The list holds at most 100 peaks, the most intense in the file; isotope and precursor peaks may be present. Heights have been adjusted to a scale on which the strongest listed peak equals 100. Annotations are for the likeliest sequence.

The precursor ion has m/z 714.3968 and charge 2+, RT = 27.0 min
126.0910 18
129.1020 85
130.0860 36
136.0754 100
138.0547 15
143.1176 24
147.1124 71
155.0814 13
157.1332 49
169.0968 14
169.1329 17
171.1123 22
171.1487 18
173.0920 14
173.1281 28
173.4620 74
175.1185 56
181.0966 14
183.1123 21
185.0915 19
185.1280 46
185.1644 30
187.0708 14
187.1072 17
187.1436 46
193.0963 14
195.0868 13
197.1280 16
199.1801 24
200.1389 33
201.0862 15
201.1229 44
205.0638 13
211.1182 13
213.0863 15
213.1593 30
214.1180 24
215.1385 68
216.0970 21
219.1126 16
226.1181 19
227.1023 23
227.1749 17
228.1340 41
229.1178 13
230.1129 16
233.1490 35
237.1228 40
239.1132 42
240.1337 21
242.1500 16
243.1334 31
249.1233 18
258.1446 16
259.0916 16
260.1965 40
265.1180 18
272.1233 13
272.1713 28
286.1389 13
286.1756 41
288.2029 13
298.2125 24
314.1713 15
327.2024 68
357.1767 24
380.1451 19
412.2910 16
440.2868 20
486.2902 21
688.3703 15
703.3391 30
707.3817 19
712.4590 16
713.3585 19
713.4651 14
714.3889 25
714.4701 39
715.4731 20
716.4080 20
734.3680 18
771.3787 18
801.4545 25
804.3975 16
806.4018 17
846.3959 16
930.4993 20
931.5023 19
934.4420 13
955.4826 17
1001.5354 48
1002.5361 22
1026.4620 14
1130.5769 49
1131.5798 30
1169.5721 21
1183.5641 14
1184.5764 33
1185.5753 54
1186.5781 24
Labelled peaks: [(175.12, "y1 +R"), (688.37, "y5"), (801.45, "y6 +L"), (930.50, "y7 +E"), (1001.54, "y8 +A"), (1130.58, "y9 +E"), (185.13, "b2 +AL"), (298.21, "b3 +I"), (157.13, "a2"), (931.50, "y7 isotope"), (1002.54, "y8 isotope"), (1131.58, "y9 isotope")]
Likeliest peptide: ALIEAELEQQKR - 90%
Elemental formula: C61H106N18O21; Mass error: +0.7 ppm; Bonds covered: 7 of 11; Precursor neutral mass: 1426.779 Da; Stretches of unproven order: A1-L2, E8-K11

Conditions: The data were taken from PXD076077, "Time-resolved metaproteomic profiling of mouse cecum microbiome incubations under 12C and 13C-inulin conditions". Cleavage enzyme: trypsin. The spectra come from Orbitrap Fusion, and fragmentation was by HCD.